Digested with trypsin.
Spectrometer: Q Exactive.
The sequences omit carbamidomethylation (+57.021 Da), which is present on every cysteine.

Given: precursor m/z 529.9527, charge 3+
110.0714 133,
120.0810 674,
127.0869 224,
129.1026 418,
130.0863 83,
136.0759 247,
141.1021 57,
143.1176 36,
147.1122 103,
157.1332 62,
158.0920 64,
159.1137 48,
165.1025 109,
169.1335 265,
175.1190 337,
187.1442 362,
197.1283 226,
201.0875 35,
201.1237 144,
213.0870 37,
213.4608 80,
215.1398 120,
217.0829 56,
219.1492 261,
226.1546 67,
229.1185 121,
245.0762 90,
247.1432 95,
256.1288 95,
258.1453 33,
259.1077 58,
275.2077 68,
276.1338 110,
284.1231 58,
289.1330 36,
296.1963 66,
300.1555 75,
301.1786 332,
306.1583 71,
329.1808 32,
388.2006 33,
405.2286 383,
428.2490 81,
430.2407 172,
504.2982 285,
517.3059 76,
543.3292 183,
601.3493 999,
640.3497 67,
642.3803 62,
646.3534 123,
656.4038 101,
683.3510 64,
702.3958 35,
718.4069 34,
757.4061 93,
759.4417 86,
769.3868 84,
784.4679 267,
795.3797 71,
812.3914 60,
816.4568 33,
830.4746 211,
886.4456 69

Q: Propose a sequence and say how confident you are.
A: TLKEAVDETPVVMR
Confidence: firm, 99%

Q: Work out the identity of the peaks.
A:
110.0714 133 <?>,
120.0810 674 <?>,
127.0869 224 <?>,
129.1026 418 <?>,
130.0863 83 <?>,
136.0759 247 <?>,
141.1021 57 <?>,
143.1176 36 <?>,
147.1122 103 <?>,
157.1332 62 <?>,
158.0920 64 <y1-NH3>,
159.1137 48 <?>,
165.1025 109 <?>,
169.1335 265 <?>,
175.1190 337 <y1>,
187.1442 362 <a2>,
197.1283 226 <b2-H2O>,
201.0875 35 <?>,
201.1237 144 <?>,
213.0870 37 <?>,
213.4608 80 <?>,
215.1398 120 <b2>,
217.0829 56 <?>,
219.1492 261 <?>,
226.1546 67 <?>,
229.1185 121 <?>,
245.0762 90 <?>,
247.1432 95 <?>,
256.1288 95 <?>,
258.1453 33 <?>,
259.1077 58 <?>,
275.2077 68 <?>,
276.1338 110 <?>,
284.1231 58 <?>,
289.1330 36 <y2-NH3>,
296.1963 66 <internal PVV>,
300.1555 75 <?>,
301.1786 332 <y5^2>,
306.1583 71 <y2>,
329.1808 32 <internal KEA>,
388.2006 33 <y3-NH3>,
405.2286 383 <y3>,
428.2490 81 <internal KEAV>,
430.2407 172 <?>,
504.2982 285 <y4>,
517.3059 76 <?>,
543.3292 183 <?>,
601.3493 999 <y5>,
640.3497 67 <?>,
642.3803 62 <b6>,
646.3534 123 <?>,
656.4038 101 <?>,
683.3510 64 <?>,
702.3958 35 <y6>,
718.4069 34 <?>,
757.4061 93 <b7>,
759.4417 86 <?>,
769.3868 84 <?>,
784.4679 267 <?>,
795.3797 71 <?>,
812.3914 60 <?>,
816.4568 33 <?>,
830.4746 211 <?>,
886.4456 69 <b8>
Probable second peptide in the scan: VEALEASLAR [z=2] - b2 229.1185, b3 300.1555, y5 517.3059, y6 646.3534, y8 830.4746